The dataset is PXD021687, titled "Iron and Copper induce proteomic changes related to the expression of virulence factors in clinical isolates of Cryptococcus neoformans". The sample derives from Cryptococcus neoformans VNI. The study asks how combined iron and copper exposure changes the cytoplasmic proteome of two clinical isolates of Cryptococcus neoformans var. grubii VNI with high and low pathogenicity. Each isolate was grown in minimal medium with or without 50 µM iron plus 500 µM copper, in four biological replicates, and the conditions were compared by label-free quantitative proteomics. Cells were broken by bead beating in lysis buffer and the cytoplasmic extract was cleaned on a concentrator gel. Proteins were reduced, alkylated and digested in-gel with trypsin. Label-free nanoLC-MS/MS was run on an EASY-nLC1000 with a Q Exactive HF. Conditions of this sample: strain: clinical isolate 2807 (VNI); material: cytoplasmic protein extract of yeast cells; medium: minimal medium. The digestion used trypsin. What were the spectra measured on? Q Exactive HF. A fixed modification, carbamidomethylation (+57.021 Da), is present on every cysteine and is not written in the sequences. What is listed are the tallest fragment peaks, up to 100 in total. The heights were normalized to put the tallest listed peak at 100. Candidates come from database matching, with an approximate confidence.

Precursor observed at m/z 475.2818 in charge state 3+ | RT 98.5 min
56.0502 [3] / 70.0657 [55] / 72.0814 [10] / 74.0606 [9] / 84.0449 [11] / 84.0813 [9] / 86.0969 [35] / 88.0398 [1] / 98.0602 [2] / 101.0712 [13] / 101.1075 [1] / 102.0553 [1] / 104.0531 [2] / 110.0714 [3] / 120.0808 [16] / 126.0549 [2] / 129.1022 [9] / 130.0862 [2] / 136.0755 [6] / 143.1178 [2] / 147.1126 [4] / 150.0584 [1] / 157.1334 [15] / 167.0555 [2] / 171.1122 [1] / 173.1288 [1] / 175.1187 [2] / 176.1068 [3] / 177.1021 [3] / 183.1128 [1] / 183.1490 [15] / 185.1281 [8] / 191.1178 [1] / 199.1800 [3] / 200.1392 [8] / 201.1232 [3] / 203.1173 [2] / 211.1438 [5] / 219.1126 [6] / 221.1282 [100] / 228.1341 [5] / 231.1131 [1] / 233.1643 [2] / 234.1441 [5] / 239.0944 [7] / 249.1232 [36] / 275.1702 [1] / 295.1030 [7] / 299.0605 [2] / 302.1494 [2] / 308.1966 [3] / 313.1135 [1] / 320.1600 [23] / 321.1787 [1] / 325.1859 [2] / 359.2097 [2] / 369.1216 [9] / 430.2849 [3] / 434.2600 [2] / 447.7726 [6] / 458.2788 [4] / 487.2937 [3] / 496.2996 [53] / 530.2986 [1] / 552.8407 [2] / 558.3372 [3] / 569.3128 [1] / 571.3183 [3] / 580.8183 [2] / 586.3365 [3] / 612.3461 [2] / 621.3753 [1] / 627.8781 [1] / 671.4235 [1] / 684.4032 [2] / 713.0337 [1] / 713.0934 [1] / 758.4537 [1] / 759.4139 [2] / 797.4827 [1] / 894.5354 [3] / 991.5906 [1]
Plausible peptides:
1. TFALPPLLHISSK (high)
Modifications: none | Theoretical neutral mass: 1422.8235 Da | Bonds covered: 11 of 12 | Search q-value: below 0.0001 | Source protein: Uroporphyrinogen decarboxylase (CNAG_06799, J9VHZ0) | Location: 240-252 | Taxon: Cryptococcus neoformans
Peaks accounted for: 70.07 (imm(P)), 74.06 (y1^2+), 84.08 (imm(K-NH3)), 86.10 (imm(L/I)), 101.11 (imm(K)), 110.07 (imm(H)), 120.08 (imm(F)), 129.10 (y1-H2O), 130.09 (y1-NH3), 147.11 (y1), 157.13 (int. AL-CO), 173.13 (int. IS-CO), 183.11 (int. IS-H2O), 183.15 (int. LP-CO), 185.13 (int. AL), 191.12 (int. FA-CO), 201.12 (int. IS), 211.14 (int. LP), 219.11 (int. FA), 221.13 (a2), 231.11 (b2-H2O), 234.14 (y2), 249.12 (b2), 302.15 (b3-H2O), 308.20 (int. LPP), 320.16 (b3), 321.18 (y3), 434.26 (y4), 447.77 (y8^2+), 487.29 (y9-H2O^2+), 496.30 (y9^2+), 530.30 (b5), 552.84 (y10^2+), 558.34 (int. PPLLH), 571.32 (y5), 671.42 (int. PPLLHI), 684.40 (y6), 797.48 (y7), 894.54 (y8), 991.59 (y9)